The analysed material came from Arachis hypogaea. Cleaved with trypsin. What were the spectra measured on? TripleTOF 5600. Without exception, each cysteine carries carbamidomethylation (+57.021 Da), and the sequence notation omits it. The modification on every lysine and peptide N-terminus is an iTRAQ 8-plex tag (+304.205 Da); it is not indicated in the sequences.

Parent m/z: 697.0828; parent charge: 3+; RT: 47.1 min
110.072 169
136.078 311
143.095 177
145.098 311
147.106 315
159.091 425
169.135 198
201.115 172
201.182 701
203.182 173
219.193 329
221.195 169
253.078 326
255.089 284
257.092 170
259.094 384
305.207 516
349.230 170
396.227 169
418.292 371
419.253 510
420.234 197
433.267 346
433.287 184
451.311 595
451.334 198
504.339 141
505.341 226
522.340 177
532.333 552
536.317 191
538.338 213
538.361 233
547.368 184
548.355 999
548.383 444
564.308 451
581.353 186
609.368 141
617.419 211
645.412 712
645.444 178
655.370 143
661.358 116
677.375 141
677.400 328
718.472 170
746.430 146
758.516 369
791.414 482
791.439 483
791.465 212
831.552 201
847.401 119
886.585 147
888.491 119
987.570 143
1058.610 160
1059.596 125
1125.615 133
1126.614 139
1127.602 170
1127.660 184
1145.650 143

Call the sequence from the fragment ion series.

The precursor at m/z 697.0828, charge 3+, has a neutral mass of 2088.227 Da.

From the C-terminus, the y series, with water plus one proton (19.018) as its origin:
y1 451.311: +432.293 = K(+304.21)
y? 718.472: +267.161 = a gap (residues unknown)
y? 831.552: +113.080 = L/I
What is left from the last y ion to MH+: 1257.68 = a gap (residues unknown)

From the N-terminus, the b series, with one proton (1.007) as its origin:
b1 433.267: +432.260 = Q with the terminal +304.21
b2 564.308: +131.041 = M
b3 677.400: +113.092 = L/I
b4 791.439: +114.039 = N
b5 888.491: +97.052 = P
b6 987.570: +99.079 = V
b7 1058.610: +71.040 = A
b8 1145.650: +87.040 = S

b 1145.650 plus y 831.552 differs from the neutral mass plus two protons by 113.04 = L/I

Result: QMLNPVASLL(267.161 Da)K, incomplete where a mass is shown. Each L may be isoleucine.

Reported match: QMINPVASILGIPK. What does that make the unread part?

267.161 = GIP (calculated 267.158)
Calculated mass 2088.259 Da; observed 2088.227 Da.

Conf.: secure, 99%
Peak assignments:
mz,ion
433.267,b1
451.311,y1
536.317,a2
564.308,b2
677.400,b3
718.472,y4
791.439,b4
831.552,y5
888.491,b5
987.570,b6
1058.610,b7
1127.602,b8-H2O
1145.650,b8